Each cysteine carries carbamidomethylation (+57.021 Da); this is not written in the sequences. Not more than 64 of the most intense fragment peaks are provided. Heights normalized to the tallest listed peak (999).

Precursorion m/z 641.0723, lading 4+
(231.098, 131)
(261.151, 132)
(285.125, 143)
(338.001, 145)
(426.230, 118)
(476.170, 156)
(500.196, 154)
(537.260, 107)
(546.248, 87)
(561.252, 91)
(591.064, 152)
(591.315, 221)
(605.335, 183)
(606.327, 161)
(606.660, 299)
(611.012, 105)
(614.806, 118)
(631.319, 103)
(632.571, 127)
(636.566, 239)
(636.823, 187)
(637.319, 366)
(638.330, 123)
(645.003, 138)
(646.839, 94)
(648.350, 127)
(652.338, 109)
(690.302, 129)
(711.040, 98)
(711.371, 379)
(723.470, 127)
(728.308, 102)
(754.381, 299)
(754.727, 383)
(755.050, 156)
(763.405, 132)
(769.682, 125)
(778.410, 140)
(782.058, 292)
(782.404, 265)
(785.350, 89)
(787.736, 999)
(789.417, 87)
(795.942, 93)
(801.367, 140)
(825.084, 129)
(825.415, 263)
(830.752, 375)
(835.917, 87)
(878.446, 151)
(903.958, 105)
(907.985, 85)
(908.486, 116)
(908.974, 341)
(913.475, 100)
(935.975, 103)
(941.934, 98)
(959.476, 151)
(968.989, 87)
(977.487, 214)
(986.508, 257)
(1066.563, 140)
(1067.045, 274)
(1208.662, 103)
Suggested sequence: AETESIDPEKLRDQLLDAFENK (90%)
Modified residues: none | Calculated monoisotopic mass: 2560.2657 Da | Precursor error: -2.2 ppm | Intensity explained: 24% | Bond coverage: 6 of 21 | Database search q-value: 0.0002 | Protein's organism: Mycobacterium phage | Neutral mass: 2560.260 Da | Order not fixed by the main ion series: T3-E4, S5-D7, P8-D17, F19-K22
Annotated peaks: 537.260 [y4], 908.486 [y15^2], 711.040 [y18^3], 787.736 [y20^3], 830.752 [y21^3], 977.487 [b17^2], 500.196 [b5-H2O], 728.308 [b7-H2O], 968.989 [b17-NH3^2], 636.566 [p-H2O^4], 636.823 [p-NH3^4]

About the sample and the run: Sample origin: Mycobacterium phage Bxb1. The sample: material: purified phage particles; extract: SDS lysate, S-trap tryptic digest. Digestion: trypsin. Instrument = timsTOF Pro 2.